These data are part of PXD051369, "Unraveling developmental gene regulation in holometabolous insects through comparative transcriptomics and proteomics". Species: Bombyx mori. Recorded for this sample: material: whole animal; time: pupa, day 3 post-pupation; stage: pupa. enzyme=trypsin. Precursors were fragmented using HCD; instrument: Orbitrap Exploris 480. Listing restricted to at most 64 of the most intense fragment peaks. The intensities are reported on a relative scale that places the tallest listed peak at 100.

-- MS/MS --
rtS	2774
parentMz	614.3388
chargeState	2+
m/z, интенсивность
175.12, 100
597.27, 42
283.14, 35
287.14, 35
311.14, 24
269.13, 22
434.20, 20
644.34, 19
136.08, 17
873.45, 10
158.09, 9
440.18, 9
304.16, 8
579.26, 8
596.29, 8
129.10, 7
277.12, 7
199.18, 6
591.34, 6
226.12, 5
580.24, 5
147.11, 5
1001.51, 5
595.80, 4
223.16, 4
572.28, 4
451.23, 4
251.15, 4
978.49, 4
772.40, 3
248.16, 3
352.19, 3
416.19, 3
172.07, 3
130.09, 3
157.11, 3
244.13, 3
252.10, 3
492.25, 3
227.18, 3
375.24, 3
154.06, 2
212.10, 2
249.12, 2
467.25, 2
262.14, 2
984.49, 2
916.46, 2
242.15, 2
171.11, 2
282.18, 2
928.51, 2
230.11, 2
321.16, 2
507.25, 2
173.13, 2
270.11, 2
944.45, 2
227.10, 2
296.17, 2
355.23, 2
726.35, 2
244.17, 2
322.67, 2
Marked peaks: 175.12 y1 +R; 375.24 y3 +VT; 644.34 y6 +PGD; 322.67 y6++; 772.40 y7 +Q; 873.45 y8 +T; 1001.51 y9 +Q; 227.18 b2 +LL; 355.23 b3 +Q; 157.11 y1-H2O; 158.09 y1-NH3; 984.49 y9-NH3; 492.25 y9-H2O++; 199.18 a2; 270.11 internal PGD
Peptide matches:
- LLQTQPGDVTR [firm, 99%]
Modified residues: none
Molecular formula: C52H90N16O18
Theoretical neutral mass: 1226.6619 Da
Precursor error: +0.9 ppm
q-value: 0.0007
Protein: EGF-like domain-containing protein (A0A8R2LXG6)
Protein's organism: Bombyx mori
Precursor neutral mass: 1226.663 Da
Order not fixed by the main ion series: P6-D8, V9-T10